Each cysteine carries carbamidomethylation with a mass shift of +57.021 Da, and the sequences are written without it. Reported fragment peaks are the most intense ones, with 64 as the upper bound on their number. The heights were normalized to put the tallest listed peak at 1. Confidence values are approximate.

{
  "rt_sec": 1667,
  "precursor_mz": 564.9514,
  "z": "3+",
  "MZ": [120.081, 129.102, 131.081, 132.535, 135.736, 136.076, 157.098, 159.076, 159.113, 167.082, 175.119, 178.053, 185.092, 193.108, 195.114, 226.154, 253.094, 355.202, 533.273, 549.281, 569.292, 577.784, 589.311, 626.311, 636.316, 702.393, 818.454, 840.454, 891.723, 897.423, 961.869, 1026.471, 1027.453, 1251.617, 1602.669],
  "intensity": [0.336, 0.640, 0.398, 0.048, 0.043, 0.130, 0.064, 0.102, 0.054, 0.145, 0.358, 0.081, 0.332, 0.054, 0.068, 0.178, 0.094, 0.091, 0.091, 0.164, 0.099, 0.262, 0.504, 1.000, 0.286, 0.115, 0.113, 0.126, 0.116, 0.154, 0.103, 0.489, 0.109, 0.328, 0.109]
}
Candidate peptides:
* SAPSVPKENFSCLTR [99%]
PTMs: only the fixed ones; Elemental formula: C72H117N21O24S; Precursor error: +1.3 ppm; Protein: Malate dehydrogenase (MDHC, B5X2Q1); Neutral mass: 1691.832 Da; Order not shown by the fragments: S1-A2, P3-V5, N9-F10, C12-T14
Ions assigned: y1 +R (175.119); y4 +CLT (549.281); y5 +S (636.316); y7 +NF (897.423); y8 +E (1026.471); y9 2+ +K (577.784); y10 +P (1251.617); y10 2+ (626.311); b2 +SA (159.076); a2 (131.081); int. PS-CO (157.098); int. PS-H2O (167.082); int. PS (185.092); int. PK (226.154); imm F (120.081)

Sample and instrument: The sample analysed here came from Salmo salar. The sample: material: skin mucus; time: 7 weeks of feeding. Digest: trypsin. Data were collected with HCD fragmentation on Q Exactive.